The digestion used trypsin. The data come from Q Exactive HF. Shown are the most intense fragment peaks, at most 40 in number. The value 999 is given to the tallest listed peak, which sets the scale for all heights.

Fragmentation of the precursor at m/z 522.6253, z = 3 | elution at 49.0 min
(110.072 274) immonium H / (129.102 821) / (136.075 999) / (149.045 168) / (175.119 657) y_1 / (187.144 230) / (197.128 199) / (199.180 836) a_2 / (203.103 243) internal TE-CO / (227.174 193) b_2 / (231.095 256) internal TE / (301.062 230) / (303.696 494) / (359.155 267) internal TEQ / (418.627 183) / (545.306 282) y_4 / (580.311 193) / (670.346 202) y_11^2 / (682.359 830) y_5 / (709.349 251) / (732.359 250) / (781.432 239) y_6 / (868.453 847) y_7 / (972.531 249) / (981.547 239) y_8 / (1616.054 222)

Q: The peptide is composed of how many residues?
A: A total of 13 residues.

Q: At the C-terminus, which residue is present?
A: Arginine, written R.

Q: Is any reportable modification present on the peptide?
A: None to report.

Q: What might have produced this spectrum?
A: ILTEQLSVHQIER - very high

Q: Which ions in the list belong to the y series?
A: y1, y4, y5, y6, y7, y8 and y11.

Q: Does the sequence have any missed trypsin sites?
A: No site was missed.